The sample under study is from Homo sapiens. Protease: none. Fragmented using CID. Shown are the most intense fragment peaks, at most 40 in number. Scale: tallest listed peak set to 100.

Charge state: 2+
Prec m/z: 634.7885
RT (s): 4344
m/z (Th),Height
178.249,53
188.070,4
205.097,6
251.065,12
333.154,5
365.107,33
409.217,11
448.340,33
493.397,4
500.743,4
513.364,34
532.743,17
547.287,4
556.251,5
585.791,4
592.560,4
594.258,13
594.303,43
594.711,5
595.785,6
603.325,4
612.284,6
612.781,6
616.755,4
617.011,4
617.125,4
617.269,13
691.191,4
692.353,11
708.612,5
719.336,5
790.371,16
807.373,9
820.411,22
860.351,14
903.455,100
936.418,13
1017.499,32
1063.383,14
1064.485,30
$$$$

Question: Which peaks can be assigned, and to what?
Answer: y1 205.097; y2 333.154; y6 860.351; b4 409.217; b6 692.353; b7 807.373; b8 936.418; b9 1064.485; b9++ 532.743

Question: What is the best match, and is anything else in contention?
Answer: GTHLPWDEQW [firm, 99%]

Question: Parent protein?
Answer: Leucine--tRNA ligase, cytoplasmic (LARS1, Q9P2J5), residues 580 to 589.

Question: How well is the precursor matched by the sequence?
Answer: The computed m/z is 634.7884; the error is therefore +0.2 ppm.